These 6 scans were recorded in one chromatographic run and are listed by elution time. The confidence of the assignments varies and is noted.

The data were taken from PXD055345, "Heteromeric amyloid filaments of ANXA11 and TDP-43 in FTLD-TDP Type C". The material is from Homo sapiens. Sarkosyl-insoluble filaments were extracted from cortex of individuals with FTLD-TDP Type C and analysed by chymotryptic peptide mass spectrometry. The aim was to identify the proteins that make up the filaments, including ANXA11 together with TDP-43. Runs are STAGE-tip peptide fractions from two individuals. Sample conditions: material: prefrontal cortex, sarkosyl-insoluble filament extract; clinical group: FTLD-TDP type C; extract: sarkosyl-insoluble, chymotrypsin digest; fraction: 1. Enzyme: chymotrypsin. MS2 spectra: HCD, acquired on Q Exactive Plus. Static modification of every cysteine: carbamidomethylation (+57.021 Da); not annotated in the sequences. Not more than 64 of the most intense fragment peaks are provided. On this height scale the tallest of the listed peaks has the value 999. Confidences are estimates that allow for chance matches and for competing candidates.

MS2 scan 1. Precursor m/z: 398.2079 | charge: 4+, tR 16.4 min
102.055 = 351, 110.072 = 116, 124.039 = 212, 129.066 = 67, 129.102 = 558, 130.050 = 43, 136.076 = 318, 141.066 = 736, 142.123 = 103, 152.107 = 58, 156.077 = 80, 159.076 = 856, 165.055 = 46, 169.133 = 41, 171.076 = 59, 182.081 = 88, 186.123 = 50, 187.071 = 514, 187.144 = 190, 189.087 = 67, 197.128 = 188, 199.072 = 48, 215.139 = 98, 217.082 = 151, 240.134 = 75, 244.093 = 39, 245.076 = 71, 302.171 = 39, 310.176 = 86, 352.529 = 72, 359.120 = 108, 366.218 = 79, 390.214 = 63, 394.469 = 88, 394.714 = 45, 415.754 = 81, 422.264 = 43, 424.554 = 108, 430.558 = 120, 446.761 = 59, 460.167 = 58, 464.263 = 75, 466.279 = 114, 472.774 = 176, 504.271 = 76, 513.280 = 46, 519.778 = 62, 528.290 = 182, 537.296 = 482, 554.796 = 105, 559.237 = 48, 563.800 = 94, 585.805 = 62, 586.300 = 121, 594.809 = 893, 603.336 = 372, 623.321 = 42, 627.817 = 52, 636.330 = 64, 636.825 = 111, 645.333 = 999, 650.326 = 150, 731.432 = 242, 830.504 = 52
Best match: GELTDENVKHRKY as its M+1 isotope - very strong, 99%
Identified fragments:
102.055 = 351 imm(E), 110.072 = 116 imm(H), 124.039 = 212 unassigned, 129.066 = 67 unassigned, 129.102 = 558 unassigned, 130.050 = 43 unassigned, 136.076 = 318 imm(Y), 141.066 = 736 unassigned, 142.123 = 103 unassigned, 152.107 = 58 unassigned, 156.077 = 80 unassigned, 159.076 = 856 a2, 165.055 = 46 unassigned, 169.133 = 41 unassigned, 171.076 = 59 unassigned, 182.081 = 88 y1, 186.123 = 50 unassigned, 187.071 = 514 b2, 187.144 = 190 internal-LT-CO, 189.087 = 67 internal-TD-CO, 197.128 = 188 internal-LT-H2O, 199.072 = 48 internal-TD-H2O, 215.139 = 98 internal-LT, 217.082 = 151 internal-TD, 240.134 = 75 unassigned, 244.093 = 39 internal-EN, 245.076 = 71 internal-DE, 302.171 = 39 y4²⁺, 310.176 = 86 y2, 352.529 = 72 unassigned, 359.120 = 108 internal-DEN, 366.218 = 79 y5²⁺, 390.214 = 63 unassigned, 394.469 = 88 unassigned, 394.714 = 45 unassigned, 415.754 = 81 y6²⁺, 422.264 = 43 internal-KHR, 424.554 = 108 unassigned, 430.558 = 120 y10³⁺, 446.761 = 59 unassigned, 460.167 = 58 internal-TDEN, 464.263 = 75 y7-NH3²⁺, 466.279 = 114 y3, 472.774 = 176 y7²⁺, 504.271 = 76 unassigned, 513.280 = 46 unassigned, 519.778 = 62 unassigned, 528.290 = 182 y8-H2O²⁺, 537.296 = 482 y8²⁺, 554.796 = 105 unassigned, 559.237 = 48 unassigned, 563.800 = 94 unassigned, 585.805 = 62 y9-H2O²⁺, 586.300 = 121 unassigned, 594.809 = 893 y9²⁺, 603.336 = 372 y4, 623.321 = 42 unassigned, 627.817 = 52 unassigned, 636.330 = 64 y10-H2O²⁺, 636.825 = 111 y10-NH3²⁺, 645.333 = 999 y10²⁺, 650.326 = 150 unassigned, 731.432 = 242 y5, 830.504 = 52 y6

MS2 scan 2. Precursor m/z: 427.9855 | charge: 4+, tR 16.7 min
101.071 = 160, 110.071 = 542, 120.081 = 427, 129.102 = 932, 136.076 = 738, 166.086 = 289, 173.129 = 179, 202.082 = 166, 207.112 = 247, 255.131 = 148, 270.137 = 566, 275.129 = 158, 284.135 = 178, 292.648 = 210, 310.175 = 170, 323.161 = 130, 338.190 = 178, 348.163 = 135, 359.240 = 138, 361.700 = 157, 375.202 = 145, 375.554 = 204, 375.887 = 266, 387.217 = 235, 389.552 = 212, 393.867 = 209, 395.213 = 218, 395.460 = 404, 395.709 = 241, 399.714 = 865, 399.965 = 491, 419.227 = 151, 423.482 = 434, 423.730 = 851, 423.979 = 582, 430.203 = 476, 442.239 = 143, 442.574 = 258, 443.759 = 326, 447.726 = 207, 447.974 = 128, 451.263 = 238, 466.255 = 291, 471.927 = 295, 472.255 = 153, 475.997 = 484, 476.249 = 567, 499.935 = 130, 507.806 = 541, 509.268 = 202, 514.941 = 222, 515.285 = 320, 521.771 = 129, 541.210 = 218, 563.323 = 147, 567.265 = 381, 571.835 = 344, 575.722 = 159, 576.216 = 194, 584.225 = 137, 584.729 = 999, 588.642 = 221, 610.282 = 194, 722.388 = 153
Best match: SARDHQKLEREARI - strong, 90%
Identified fragments:
101.071 = 160 imm(Q), 110.071 = 542 imm(H), 120.081 = 427 unassigned, 129.102 = 932 unassigned, 136.076 = 738 unassigned, 166.086 = 289 unassigned, 173.129 = 179 unassigned, 202.082 = 166 unassigned, 207.112 = 247 unassigned, 255.131 = 148 unassigned, 270.137 = 566 unassigned, 275.129 = 158 b5-H2O²⁺, 284.135 = 178 b5²⁺, 292.648 = 210 unassigned, 310.175 = 170 unassigned, 323.161 = 130 unassigned, 338.190 = 178 unassigned, 348.163 = 135 b6²⁺, 359.240 = 138 y3, 361.700 = 157 unassigned, 375.202 = 145 unassigned, 375.554 = 204 unassigned, 375.887 = 266 unassigned, 387.217 = 235 y6²⁺, 389.552 = 212 unassigned, 393.867 = 209 unassigned, 395.213 = 218 unassigned, 395.460 = 404 unassigned, 395.709 = 241 unassigned, 399.714 = 865 unassigned, 399.965 = 491 unassigned, 419.227 = 151 unassigned, 423.482 = 434 p-H2O⁴⁺, 423.730 = 851 p-NH3⁴⁺, 423.979 = 582 p-NH3⁴⁺ 13C, 430.203 = 476 b4, 442.239 = 143 unassigned, 442.574 = 258 unassigned, 443.759 = 326 y7²⁺, 447.726 = 207 unassigned, 447.974 = 128 unassigned, 451.263 = 238 unassigned, 466.255 = 291 unassigned, 471.927 = 295 unassigned, 472.255 = 153 unassigned, 475.997 = 484 unassigned, 476.249 = 567 unassigned, 499.935 = 130 unassigned, 507.806 = 541 y8²⁺, 509.268 = 202 unassigned, 514.941 = 222 unassigned, 515.285 = 320 unassigned, 521.771 = 129 unassigned, 541.210 = 218 unassigned, 563.323 = 147 y9-NH3²⁺, 567.265 = 381 b5, 571.835 = 344 y9²⁺, 575.722 = 159 unassigned, 576.216 = 194 unassigned, 584.225 = 137 unassigned, 584.729 = 999 unassigned, 588.642 = 221 unassigned, 610.282 = 194 unassigned, 722.388 = 153 unassigned

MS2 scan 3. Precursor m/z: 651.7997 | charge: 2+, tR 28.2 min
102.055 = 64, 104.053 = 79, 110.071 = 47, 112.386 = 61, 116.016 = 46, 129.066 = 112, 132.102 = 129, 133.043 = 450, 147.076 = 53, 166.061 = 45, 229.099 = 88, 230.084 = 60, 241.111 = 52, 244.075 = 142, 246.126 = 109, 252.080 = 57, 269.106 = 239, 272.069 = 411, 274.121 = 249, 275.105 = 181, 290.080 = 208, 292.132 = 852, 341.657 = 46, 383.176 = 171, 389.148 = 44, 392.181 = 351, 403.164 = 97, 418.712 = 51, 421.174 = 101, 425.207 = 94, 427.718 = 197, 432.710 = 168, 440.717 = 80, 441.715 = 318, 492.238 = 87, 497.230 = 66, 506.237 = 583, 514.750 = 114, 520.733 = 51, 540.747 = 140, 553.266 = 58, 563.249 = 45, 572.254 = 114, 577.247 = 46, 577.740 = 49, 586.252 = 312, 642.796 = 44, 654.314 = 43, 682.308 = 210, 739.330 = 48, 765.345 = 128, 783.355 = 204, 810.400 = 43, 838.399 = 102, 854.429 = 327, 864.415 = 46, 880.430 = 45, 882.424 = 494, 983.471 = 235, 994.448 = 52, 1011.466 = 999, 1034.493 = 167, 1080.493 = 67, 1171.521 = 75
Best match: MHRQETVECL - very strong, 99%
Identified fragments:
102.055 = 64 imm(E), 104.053 = 79 imm(M), 110.071 = 47 imm(H), 112.386 = 61 unassigned, 116.016 = 46 unassigned, 129.066 = 112 unassigned, 132.102 = 129 y1, 133.043 = 450 imm(C(cam)), 147.076 = 53 unassigned, 166.061 = 45 unassigned, 229.099 = 88 unassigned, 230.084 = 60 unassigned, 241.111 = 52 a2, 244.075 = 142 unassigned, 246.126 = 109 unassigned, 252.080 = 57 unassigned, 269.106 = 239 b2, 272.069 = 411 internal-EC-H2O, 274.121 = 249 y2-H2O, 275.105 = 181 unassigned, 290.080 = 208 internal-EC, 292.132 = 852 y2, 341.657 = 46 b5²⁺, 383.176 = 171 b6-H2O²⁺, 389.148 = 44 internal-VEC, 392.181 = 351 b6²⁺, 403.164 = 97 y3-H2O, 418.712 = 51 unassigned, 421.174 = 101 y3, 425.207 = 94 b3, 427.718 = 197 unassigned, 432.710 = 168 b7-H2O²⁺, 440.717 = 80 unassigned, 441.715 = 318 b7²⁺, 492.238 = 87 unassigned, 497.230 = 66 b8-H2O²⁺, 506.237 = 583 b8²⁺, 514.750 = 114 unassigned, 520.733 = 51 unassigned, 540.747 = 140 unassigned, 553.266 = 58 b4, 563.249 = 45 unassigned, 572.254 = 114 unassigned, 577.247 = 46 b9-H2O²⁺, 577.740 = 49 b9-NH3²⁺, 586.252 = 312 b9²⁺, 642.796 = 44 p-H2O²⁺, 654.314 = 43 a5, 682.308 = 210 b5, 739.330 = 48 unassigned, 765.345 = 128 b6-H2O, 783.355 = 204 b6, 810.400 = 43 unassigned, 838.399 = 102 unassigned, 854.429 = 327 a7, 864.415 = 46 b7-H2O, 880.430 = 45 unassigned, 882.424 = 494 b7, 983.471 = 235 a8, 994.448 = 52 b8-NH3, 1011.466 = 999 b8, 1034.493 = 167 y8, 1080.493 = 67 unassigned, 1171.521 = 75 unassigned

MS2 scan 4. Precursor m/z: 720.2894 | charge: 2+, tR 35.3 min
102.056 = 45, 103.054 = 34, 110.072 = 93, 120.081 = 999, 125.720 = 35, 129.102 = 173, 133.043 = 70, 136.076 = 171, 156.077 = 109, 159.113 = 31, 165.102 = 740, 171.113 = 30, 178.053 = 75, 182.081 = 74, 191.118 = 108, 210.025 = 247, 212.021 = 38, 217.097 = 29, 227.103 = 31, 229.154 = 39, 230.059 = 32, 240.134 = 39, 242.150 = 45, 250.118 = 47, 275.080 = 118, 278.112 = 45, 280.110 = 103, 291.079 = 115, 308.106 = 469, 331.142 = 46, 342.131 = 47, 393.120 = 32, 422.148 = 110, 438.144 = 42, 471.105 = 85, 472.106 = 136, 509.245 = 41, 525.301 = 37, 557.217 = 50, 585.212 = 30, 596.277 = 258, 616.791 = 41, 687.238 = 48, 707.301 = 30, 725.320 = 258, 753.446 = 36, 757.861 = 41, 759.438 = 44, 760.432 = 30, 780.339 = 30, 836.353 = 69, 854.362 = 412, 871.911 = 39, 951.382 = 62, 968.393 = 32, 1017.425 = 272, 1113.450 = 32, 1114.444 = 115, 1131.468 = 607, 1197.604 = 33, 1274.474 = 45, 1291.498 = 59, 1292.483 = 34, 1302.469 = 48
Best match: FCNYEESRGNY as its M+1 isotope - very strong, 99%
Identified fragments:
102.056 = 45 imm(E), 103.054 = 34 unassigned, 110.072 = 93 unassigned, 120.081 = 999 imm(F), 125.720 = 35 unassigned, 129.102 = 173 unassigned, 133.043 = 70 imm(C(cam)), 136.076 = 171 imm(Y), 156.077 = 109 unassigned, 159.113 = 31 unassigned, 165.102 = 740 unassigned, 171.113 = 30 unassigned, 178.053 = 75 unassigned, 182.081 = 74 y1, 191.118 = 108 unassigned, 210.025 = 247 unassigned, 212.021 = 38 unassigned, 217.097 = 29 unassigned, 227.103 = 31 unassigned, 229.154 = 39 unassigned, 230.059 = 32 unassigned, 240.134 = 39 unassigned, 242.150 = 45 unassigned, 250.118 = 47 unassigned, 275.080 = 118 internal-CN, 278.112 = 45 y2-H2O, 280.110 = 103 a2, 291.079 = 115 unassigned, 308.106 = 469 b2, 331.142 = 46 unassigned, 342.131 = 47 unassigned, 393.120 = 32 unassigned, 422.148 = 110 b3, 438.144 = 42 internal-CNY, 471.105 = 85 unassigned, 472.106 = 136 unassigned, 509.245 = 41 y4, 525.301 = 37 unassigned, 557.217 = 50 a4, 585.212 = 30 b4, 596.277 = 258 y5, 616.791 = 41 unassigned, 687.238 = 48 unassigned, 707.301 = 30 unassigned, 725.320 = 258 y6, 753.446 = 36 unassigned, 757.861 = 41 unassigned, 759.438 = 44 unassigned, 760.432 = 30 unassigned, 780.339 = 30 unassigned, 836.353 = 69 y7-H2O, 854.362 = 412 y7, 871.911 = 39 unassigned, 951.382 = 62 unassigned, 968.393 = 32 unassigned, 1017.425 = 272 y8, 1113.450 = 32 y9-H2O, 1114.444 = 115 y9-NH3, 1131.468 = 607 y9, 1197.604 = 33 unassigned, 1274.474 = 45 y10-NH3, 1291.498 = 59 y10, 1292.483 = 34 unassigned, 1302.469 = 48 unassigned

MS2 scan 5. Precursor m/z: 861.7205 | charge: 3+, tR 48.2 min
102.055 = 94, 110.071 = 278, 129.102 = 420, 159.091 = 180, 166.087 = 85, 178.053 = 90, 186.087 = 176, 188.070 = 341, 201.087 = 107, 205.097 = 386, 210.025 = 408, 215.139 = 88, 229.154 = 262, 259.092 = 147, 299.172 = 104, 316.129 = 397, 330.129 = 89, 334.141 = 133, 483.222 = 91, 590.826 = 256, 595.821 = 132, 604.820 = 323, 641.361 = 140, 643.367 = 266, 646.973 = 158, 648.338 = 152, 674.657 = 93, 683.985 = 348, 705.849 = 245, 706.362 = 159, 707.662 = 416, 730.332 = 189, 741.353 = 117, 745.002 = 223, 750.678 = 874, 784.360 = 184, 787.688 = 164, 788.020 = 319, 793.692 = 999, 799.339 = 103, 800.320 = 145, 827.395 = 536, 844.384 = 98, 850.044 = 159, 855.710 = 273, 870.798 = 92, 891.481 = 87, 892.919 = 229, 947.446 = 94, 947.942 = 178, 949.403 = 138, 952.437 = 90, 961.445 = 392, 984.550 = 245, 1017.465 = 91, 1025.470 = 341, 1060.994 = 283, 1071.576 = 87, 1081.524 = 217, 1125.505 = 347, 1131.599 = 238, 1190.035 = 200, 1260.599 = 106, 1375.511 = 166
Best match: KEIRSQLESHSDQN(deam)MHQAEEW - moderate, 80% or KEIRSQLESHSDQ(deam)NMHQAEEW - very weak, 20%
Identified fragments (first sequence):
102.055 = 94 imm(E), 110.071 = 278 imm(H), 129.102 = 420 unassigned, 159.091 = 180 imm(W), 166.087 = 85 unassigned, 178.053 = 90 unassigned, 186.087 = 176 unassigned, 188.070 = 341 unassigned, 201.087 = 107 unassigned, 205.097 = 386 y1, 210.025 = 408 unassigned, 215.139 = 88 unassigned, 229.154 = 262 unassigned, 259.092 = 147 unassigned, 299.172 = 104 b5-NH3²⁺, 316.129 = 397 y2-H2O, 330.129 = 89 internal-AEE, 334.141 = 133 y2, 483.222 = 91 unassigned, 590.826 = 256 unassigned, 595.821 = 132 b10-H2O²⁺, 604.820 = 323 b10²⁺, 641.361 = 140 unassigned, 643.367 = 266 unassigned, 646.973 = 158 unassigned, 648.338 = 152 b11²⁺, 674.657 = 93 unassigned, 683.985 = 348 unassigned, 705.849 = 245 b12²⁺, 706.362 = 159 unassigned, 707.662 = 416 unassigned, 730.332 = 189 unassigned, 741.353 = 117 unassigned, 745.002 = 223 unassigned, 750.678 = 874 unassigned, 784.360 = 184 unassigned, 787.688 = 164 unassigned, 788.020 = 319 unassigned, 793.692 = 999 unassigned, 799.339 = 103 y6, 800.320 = 145 y13²⁺, 827.395 = 536 b14²⁺, 844.384 = 98 unassigned, 850.044 = 159 unassigned, 855.710 = 273 p-H2O³⁺, 870.798 = 92 unassigned, 891.481 = 87 unassigned, 892.919 = 229 b15²⁺, 947.446 = 94 unassigned, 947.942 = 178 unassigned, 949.403 = 138 unassigned, 952.437 = 90 b16-H2O²⁺, 961.445 = 392 b16²⁺, 984.550 = 245 b8, 1017.465 = 91 unassigned, 1025.470 = 341 b17²⁺, 1060.994 = 283 b18²⁺, 1071.576 = 87 b9, 1081.524 = 217 unassigned, 1125.505 = 347 b19²⁺, 1131.599 = 238 unassigned, 1190.035 = 200 b20²⁺, 1260.599 = 106 unassigned, 1375.511 = 166 y11

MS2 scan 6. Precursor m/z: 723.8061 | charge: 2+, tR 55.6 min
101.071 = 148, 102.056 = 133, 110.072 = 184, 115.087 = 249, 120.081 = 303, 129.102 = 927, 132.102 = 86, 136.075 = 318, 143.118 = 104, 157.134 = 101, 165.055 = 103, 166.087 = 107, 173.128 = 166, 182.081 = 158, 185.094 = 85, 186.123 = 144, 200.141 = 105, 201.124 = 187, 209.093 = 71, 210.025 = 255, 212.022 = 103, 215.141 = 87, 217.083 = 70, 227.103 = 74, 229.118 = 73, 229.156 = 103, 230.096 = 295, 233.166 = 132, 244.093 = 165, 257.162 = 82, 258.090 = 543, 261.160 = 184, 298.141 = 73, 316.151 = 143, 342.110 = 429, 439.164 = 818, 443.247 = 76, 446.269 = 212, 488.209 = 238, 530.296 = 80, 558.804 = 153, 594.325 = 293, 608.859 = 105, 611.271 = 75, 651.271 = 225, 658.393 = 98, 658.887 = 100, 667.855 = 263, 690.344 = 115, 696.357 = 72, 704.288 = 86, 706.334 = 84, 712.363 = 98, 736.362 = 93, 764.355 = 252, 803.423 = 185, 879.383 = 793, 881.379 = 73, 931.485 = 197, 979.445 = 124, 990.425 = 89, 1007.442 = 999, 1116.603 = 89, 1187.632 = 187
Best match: RTDDYLDQPCY as its M+1 isotope - very strong, 99%
Identified fragments:
101.071 = 148 imm(Q), 102.056 = 133 unassigned, 110.072 = 184 unassigned, 115.087 = 249 unassigned, 120.081 = 303 unassigned, 129.102 = 927 unassigned, 132.102 = 86 unassigned, 136.075 = 318 imm(Y), 143.118 = 104 unassigned, 157.134 = 101 unassigned, 165.055 = 103 unassigned, 166.087 = 107 unassigned, 173.128 = 166 unassigned, 182.081 = 158 y1, 185.094 = 85 unassigned, 186.123 = 144 unassigned, 200.141 = 105 unassigned, 201.124 = 187 unassigned, 209.093 = 71 unassigned, 210.025 = 255 unassigned, 212.022 = 103 unassigned, 215.141 = 87 unassigned, 217.083 = 70 unassigned, 227.103 = 74 unassigned, 229.118 = 73 unassigned, 229.156 = 103 unassigned, 230.096 = 295 unassigned, 233.166 = 132 unassigned, 244.093 = 165 unassigned, 257.162 = 82 unassigned, 258.090 = 543 unassigned, 261.160 = 184 unassigned, 298.141 = 73 unassigned, 316.151 = 143 unassigned, 342.110 = 429 y2, 439.164 = 818 y3, 443.247 = 76 unassigned, 446.269 = 212 unassigned, 488.209 = 238 b4, 530.296 = 80 unassigned, 558.804 = 153 unassigned, 594.325 = 293 unassigned, 608.859 = 105 unassigned, 611.271 = 75 unassigned, 651.271 = 225 b5, 658.393 = 98 unassigned, 658.887 = 100 unassigned, 667.855 = 263 unassigned, 690.344 = 115 unassigned, 696.357 = 72 unassigned, 704.288 = 86 unassigned, 706.334 = 84 unassigned, 712.363 = 98 unassigned, 736.362 = 93 a6, 764.355 = 252 b6, 803.423 = 185 unassigned, 879.383 = 793 b7, 881.379 = 73 unassigned, 931.485 = 197 unassigned, 979.445 = 124 a8, 990.425 = 89 unassigned, 1007.442 = 999 b8, 1116.603 = 89 unassigned, 1187.632 = 187 unassigned